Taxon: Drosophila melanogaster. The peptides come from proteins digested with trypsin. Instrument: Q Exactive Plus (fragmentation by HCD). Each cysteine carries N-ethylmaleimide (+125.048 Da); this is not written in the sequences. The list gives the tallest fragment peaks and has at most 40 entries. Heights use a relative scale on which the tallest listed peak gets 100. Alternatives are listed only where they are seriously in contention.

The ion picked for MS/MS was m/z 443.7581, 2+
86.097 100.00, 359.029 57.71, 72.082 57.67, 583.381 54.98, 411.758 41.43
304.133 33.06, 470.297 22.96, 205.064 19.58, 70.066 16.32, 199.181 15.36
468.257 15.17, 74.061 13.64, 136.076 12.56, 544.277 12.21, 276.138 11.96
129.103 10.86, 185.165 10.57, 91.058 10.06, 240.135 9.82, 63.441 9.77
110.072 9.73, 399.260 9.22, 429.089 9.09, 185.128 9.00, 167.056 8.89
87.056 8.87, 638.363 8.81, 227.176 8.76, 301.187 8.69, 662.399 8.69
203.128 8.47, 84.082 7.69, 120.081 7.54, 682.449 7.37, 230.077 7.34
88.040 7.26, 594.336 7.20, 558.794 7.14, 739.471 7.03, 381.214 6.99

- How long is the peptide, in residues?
  Residue count: 8.

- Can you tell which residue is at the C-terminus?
  Arginine (R)

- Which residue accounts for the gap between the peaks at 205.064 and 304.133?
  A residue mass of 99.068, that of valine (V), matches the observed gap of 99.069.

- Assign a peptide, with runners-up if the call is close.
  M(ox)GVLATLR(+10) (0.99)

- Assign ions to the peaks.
  72.082 -> Imm-V, 74.061 -> Imm-T, 86.097 -> Imm-L/I, 185.128 -> y1, 205.064 -> b2, 240.135 -> b3-CH4SO, 276.138 -> a3, 304.133 -> b3, 399.260 -> y3, 411.758 -> parent-CH4SO 2+, 470.297 -> y4, 583.381 -> y5, 682.449 -> y6, 739.471 -> y7